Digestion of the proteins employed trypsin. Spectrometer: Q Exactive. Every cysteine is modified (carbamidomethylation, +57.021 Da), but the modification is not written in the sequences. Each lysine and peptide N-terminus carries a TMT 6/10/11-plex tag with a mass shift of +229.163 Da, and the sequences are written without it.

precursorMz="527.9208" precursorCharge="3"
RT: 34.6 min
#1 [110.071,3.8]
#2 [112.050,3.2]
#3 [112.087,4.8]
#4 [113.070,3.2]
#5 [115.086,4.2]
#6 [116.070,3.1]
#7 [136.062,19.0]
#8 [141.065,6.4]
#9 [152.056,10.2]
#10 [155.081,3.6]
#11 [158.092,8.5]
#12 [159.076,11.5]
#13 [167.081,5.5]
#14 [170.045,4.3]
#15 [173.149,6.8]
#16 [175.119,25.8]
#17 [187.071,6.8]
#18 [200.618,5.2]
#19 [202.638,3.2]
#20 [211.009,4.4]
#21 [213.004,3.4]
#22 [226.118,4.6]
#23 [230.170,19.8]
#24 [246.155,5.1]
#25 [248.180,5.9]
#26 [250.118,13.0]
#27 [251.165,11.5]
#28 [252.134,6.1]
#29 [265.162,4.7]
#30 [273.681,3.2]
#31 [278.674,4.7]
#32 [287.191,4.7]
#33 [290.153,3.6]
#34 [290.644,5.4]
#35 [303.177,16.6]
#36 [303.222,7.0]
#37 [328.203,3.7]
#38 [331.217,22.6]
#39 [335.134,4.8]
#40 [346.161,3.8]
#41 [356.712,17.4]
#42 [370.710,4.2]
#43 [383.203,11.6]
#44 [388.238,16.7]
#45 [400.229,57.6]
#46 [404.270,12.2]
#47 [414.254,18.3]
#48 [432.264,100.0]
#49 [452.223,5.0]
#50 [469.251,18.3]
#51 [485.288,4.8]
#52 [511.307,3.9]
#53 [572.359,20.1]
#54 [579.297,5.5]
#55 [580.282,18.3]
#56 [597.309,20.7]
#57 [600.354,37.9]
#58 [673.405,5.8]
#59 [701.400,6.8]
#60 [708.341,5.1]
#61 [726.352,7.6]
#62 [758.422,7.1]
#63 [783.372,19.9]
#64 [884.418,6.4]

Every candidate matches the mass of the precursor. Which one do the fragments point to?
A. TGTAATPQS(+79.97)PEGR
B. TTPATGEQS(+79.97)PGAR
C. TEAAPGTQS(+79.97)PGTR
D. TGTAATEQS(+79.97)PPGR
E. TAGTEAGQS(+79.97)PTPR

Option B: TTPATGEQS(+79.97)PGAR. Matched b and y ion counts: 3 for A, 10 for B, 2 for C, 3 for D and 2 for E.

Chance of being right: 0.99
Fragment annotation:
- b2, 432.264
- y4, 400.229
- b4, 600.354
- y1, 175.119
- b1, 331.217
- y6-98, 597.309
- a4, 572.359
- y8-98, 783.372
- tag ion, 230.170
- b2-18, 414.254
- y5-98, 469.251
- y3, 303.177
- a2, 404.270
- y4-17, 383.203
- internal-TG, 159.076
- y1-17, 158.092
- y7-98, 726.352
- b6, 758.422
- a1, 303.222
- internal-GE, 187.071
- b5, 701.400
- y9-98, 884.418
- internal-TG-18, 141.065
- a5, 673.405
- y4^2, 200.618
- y2, 246.155
- immonium R-17, 112.087
- internal-PGA, 226.118
- b3-18, 511.307
- internal-PG, 155.081